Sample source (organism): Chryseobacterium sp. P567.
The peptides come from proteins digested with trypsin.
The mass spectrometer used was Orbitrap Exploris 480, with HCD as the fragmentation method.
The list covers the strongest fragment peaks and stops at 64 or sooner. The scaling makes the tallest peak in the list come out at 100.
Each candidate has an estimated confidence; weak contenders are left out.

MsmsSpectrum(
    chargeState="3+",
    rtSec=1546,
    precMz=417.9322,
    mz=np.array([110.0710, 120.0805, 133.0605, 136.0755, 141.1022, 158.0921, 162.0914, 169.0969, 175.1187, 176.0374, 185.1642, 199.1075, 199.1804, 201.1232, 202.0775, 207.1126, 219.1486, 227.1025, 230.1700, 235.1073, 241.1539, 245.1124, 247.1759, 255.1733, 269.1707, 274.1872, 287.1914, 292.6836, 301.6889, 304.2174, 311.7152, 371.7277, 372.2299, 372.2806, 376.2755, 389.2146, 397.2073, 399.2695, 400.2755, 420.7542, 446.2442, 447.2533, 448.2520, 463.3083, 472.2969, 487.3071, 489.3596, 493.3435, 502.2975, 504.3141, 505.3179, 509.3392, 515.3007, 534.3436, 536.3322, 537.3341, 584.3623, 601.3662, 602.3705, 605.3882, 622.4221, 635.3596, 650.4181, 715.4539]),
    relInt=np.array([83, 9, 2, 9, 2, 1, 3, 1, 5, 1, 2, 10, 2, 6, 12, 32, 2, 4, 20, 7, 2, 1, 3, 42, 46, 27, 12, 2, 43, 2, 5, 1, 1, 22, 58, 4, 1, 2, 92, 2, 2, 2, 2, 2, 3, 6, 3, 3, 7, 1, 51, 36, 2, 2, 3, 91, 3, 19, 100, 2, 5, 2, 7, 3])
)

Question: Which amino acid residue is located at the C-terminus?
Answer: K, that is, lysine.

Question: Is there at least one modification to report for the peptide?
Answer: Yes, it bears a TMT 6/10/11-plex tag on the N-terminus and a TMT 6/10/11-plex tag on K7.

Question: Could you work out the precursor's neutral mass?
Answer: It is 1250.775 Da, since (m/z − 1.00728) × 3 gives that value.

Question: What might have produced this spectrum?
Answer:
- [TMT6plex]-GLHLPEK[TMT6plex]	99%

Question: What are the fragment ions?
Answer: [(110.0710, "imm(H)"), (199.1075, "int PE-CO"), (227.1025, "int PE"), (230.1700, "tag ion"), (269.1707, "b3++"), (287.1914, "b1"), (292.6836, "y3-H2O++"), (301.6889, "y3++"), (372.2806, "a2"), (376.2755, "y1"), (400.2755, "b2"), (487.3071, "y2-H2O"), (505.3179, "y2"), (509.3392, "a3"), (537.3341, "b3"), (584.3623, "y3-H2O"), (602.3705, "y3"), (622.4221, "a4"), (650.4181, "b4"), (715.4539, "y4")]

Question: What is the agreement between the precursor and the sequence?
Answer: -0.4 ppm, based on a calculated m/z of 417.9324.

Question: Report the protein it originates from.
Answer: Malate synthase (AOB46_07565, A0A0N1KSM4, Chryseobacterium indologenes), residues 163 to 169 (shared; other genes: 1).

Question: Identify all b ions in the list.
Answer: b1, b2, b3 and b4.

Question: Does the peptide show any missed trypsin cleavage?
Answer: No site was missed.